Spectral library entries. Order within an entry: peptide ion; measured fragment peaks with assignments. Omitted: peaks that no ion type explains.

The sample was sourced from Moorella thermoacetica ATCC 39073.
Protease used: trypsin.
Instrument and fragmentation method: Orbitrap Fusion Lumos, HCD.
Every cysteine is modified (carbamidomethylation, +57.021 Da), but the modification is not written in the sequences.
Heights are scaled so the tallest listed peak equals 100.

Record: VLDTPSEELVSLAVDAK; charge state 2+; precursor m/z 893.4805
```text
> 185.165 100 (a_2)
> 213.160 54 (b_2)
> 703.402 42 (y_7)
> 328.188 35 (b_3)
> 333.178 27 (y_3)
> 503.284 27 (y_5)
> 1357.710 26 (y_13)
> 556.264 26 (internal PSEEL)
> 802.463 26 (y_8)
> 218.150 24 (y_2)
> 443.180 22 (internal PSEE)
> 147.113 19 (y_1)
> 201.124 17 (y_2-NH3)
> 129.102 16 (y_1-H2O)
> 432.246 16 (y_4)
> 286.140 16 (internal TPS)
```
Posterior probability: 99%

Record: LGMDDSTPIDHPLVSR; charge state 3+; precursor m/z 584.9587
```text
> 517.293 100 (y_9++)
> 1033.579 75 (y_9)
> 571.357 58 (y_5)
> 708.422 42 (y_6)
> 726.360 37 (y_13++)
> 820.392 31 (y_15++)
> 823.441 27 (y_7)
> 668.845 22 (y_12++)
> 171.113 18 (b_2)
> 611.335 16 (y_11++)
> 567.817 15 (y_10++)
> 175.119 15 (y_1)
> 143.118 9 (a_2)
> 110.072 9 (imm H)
```
Posterior probability: 99%